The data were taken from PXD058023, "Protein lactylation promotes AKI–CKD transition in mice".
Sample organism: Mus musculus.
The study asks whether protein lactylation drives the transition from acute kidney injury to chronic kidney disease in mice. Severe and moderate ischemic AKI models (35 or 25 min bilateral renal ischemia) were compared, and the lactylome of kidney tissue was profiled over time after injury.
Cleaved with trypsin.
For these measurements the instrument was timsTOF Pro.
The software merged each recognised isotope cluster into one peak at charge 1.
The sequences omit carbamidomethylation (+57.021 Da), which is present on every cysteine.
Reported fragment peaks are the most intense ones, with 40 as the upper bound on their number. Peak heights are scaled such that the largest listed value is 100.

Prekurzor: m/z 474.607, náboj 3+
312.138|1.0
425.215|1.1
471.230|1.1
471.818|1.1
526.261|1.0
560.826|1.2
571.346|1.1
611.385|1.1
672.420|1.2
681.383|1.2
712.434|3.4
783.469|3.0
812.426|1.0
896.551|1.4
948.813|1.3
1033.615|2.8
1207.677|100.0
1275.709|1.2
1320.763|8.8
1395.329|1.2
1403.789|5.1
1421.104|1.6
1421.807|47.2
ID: TISSHLATK[hydroxyisobutyryl]HLK
Certainty: strong
Close rivals: -
Mods: hydroxyisobutyrylation on K9
Calculated monoisotopic mass: 1420.8038 Da
Bonds covered: 9 of 11
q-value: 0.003
From protein: Dihydropteridine reductase (Qdpr, Q8BVI4)
Taxon: Mus musculus
Order not fixed by the main ion series: K9-L11
Labelled peaks: 425.215 -> int. ISSH | 526.261 -> b5 | 560.826 -> y9^2+ | 611.385 -> y4 | 712.434 -> y5 | 783.469 -> y6 | 896.551 -> y7 | 1033.615 -> y8 | 1207.677 -> y10 | 1275.709 -> b11 | 1320.763 -> y11 | 1421.807 -> precursor